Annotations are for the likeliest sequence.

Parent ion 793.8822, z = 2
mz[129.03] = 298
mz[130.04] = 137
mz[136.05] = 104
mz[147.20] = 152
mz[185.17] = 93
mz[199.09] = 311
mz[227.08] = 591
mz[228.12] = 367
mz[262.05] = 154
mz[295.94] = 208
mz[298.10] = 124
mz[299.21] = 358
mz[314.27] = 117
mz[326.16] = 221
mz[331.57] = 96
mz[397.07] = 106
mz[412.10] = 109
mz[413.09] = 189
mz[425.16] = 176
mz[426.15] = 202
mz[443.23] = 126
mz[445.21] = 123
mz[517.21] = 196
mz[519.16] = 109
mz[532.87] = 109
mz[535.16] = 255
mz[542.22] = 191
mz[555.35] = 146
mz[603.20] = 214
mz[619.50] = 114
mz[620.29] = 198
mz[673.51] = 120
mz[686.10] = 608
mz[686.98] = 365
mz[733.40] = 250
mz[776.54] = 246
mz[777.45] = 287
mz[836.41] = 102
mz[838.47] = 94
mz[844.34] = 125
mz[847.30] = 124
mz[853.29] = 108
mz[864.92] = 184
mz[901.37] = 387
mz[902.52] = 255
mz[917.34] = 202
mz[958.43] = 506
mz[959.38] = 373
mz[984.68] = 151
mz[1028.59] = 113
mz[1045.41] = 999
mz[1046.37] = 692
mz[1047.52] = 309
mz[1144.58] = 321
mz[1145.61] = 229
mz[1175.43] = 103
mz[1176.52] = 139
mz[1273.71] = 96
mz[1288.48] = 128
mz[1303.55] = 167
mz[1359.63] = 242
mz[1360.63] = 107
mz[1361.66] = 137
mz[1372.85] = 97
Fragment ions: 1045.41: y10, 1046.37: y10 13C, 686.10: b7 or y13²⁺, 958.43: y9, 901.37: y8, 959.38: y9 13C, 1144.58: y11, 199.09: b2-H2O, 129.03: y1-H2O, 902.52: y8 13C, 733.40: y6, 1145.61: y11 13C, 603.20: y5-NH3, 295.94: b3-H2O, 620.29: y5, 542.22: b5, 425.16: b4-H2O, 147.20: y1, 443.23: b4, 314.27: b3, 519.16: y4, 836.41: b9-H2O, 1273.71: y12
Assignment: ESPEVSGPALTDEQK
How sure: 0.99
Close rivals: n/a
PTMs: none
Molecular formula: C66H107N17O28
Calculated monoisotopic mass: 1585.7471 Da
Matched intensity: 49%
Backbone bonds with an ion: 9 of 14
Organism: Xenopus laevis
Neutral mass: 1585.750 Da
Residues the ladder does not order: E1-P3, P8-A9, D12-Q14

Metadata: Organism of origin: Xenopus laevis. Conditions of this sample: material: egg extract; extract: biotinylated H3.3 N-terminal tail peptide pull-down, streptavidin beads. The peptides come from proteins digested with trypsin. Which instrument and fragmentation? Orbitrap Fusion and HCD. Fragment m/z values are accurate only to about 0.5.